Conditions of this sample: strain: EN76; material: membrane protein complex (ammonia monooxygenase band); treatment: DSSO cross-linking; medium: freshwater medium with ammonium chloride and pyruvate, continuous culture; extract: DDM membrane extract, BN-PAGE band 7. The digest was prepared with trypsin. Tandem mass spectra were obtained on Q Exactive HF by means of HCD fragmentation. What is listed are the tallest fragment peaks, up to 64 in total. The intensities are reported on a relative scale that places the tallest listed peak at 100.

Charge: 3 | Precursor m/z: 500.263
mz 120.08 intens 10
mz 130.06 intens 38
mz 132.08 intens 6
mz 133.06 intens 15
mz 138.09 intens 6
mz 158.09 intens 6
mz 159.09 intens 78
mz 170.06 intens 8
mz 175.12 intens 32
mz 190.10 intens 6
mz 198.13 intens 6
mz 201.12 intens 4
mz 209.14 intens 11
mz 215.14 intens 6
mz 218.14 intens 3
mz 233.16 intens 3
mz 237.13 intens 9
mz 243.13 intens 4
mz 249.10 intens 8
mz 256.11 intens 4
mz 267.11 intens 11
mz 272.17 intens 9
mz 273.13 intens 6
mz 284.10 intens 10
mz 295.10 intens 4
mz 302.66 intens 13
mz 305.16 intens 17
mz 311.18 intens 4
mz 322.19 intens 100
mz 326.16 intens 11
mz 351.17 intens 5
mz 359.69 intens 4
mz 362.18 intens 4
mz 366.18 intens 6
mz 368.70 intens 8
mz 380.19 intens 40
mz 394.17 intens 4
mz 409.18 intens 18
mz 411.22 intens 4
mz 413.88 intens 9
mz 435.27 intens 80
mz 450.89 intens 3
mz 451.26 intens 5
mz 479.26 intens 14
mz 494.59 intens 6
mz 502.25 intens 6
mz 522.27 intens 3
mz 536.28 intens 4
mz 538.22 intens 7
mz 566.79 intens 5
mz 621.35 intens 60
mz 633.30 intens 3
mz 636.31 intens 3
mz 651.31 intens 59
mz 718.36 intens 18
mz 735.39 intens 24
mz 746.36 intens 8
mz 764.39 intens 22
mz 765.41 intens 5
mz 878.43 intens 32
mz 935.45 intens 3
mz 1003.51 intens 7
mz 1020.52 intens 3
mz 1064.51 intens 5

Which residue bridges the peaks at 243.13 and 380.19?
Gap 137.06: histidine (H), residue mass 137.06.

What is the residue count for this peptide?
It has 12 residues.

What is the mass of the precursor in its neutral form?
Using (m/z − 1.00728) × 3, the mass is 1497.767 Da.

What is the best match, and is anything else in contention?
IEHVGDINWIFR (very strong, 99%)

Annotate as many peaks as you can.
- 120.08: imm(F)
- 158.09: y1-NH3
- 159.09: imm(W)
- 175.12: y1
- 209.14: int(HV-CO)
- 215.14: a2
- 218.14: y3²⁺
- 237.13: int(HV)
- 243.13: b2
- 249.10: int(EH-H2O)
- 267.11: int(EH)
- 302.66: y4-NH3²⁺
- 305.16: y2-NH3
- 311.18: y4²⁺
- 322.19: y2
- 326.16: b6²⁺
- 362.18: b3-H2O
- 366.18: int(EHV)
- 380.19: b3
- 409.18: int(HVGD)
- 435.27: y3
- 451.26: a4
- 479.26: b4
- 494.59: precursor-NH3³⁺
- 502.25: y8-NH3²⁺
- 536.28: b5
- 621.35: y4
- 633.30: b6-H2O
- 651.31: b6
- 718.36: y5-NH3
- 735.39: y5
- 764.39: b7
- 878.43: b8
- 1020.52: y8
- 1064.51: b9

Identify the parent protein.
Helicase domain protein (NVIE_009160, A0A060HNJ9), residues 833 to 844.

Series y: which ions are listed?
y1, y2, y3, y4, y5 and y8.